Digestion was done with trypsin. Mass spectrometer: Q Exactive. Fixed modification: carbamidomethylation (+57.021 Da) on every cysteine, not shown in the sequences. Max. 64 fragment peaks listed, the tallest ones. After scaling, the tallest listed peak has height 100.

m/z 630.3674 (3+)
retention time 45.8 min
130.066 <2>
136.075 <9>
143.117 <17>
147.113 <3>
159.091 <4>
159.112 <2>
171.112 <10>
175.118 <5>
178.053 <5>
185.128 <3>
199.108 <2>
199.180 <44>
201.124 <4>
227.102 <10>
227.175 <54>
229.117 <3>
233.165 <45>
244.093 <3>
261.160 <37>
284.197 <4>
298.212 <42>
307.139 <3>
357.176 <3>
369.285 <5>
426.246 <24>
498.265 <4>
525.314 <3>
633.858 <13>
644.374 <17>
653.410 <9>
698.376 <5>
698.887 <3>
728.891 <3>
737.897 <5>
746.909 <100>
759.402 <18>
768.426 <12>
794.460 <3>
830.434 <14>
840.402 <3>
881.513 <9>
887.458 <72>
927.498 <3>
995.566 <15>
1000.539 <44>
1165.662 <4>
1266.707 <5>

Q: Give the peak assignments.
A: {"y1 +R": 175.12, "y4 +PGP": 426.25, "y5 +V": 525.31, "y6 +K": 653.41, "y7 +D": 768.43, "y8 +L": 881.51, "y9 +N": 995.57, "y11 +GI": 1165.66, "y12 +T": 1266.71, "y12++": 633.86, "y13++ +E": 698.38, "y14++ +P": 746.91, "b2 +LL": 227.18, "b3 +A": 298.21, "y14-H2O++": 737.90, "a2": 199.18, "int AV-CO": 143.12, "int AV": 171.11, "int LA": 185.13, "int PE-CO": 199.11, "int LD-CO": 201.12, "int PE": 227.10, "int LD": 229.12, "int LAV": 284.20}

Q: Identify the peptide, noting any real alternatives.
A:
- LLAVPETGINLDKVPGPR (confidence 99%)
Probably co-isolated: FLIGADGEVLAR, 2+, precursor 630.85. Ions: b2 261.16, y6 644.37, y7 759.40, y8 830.43, y9 887.46, y10 1000.54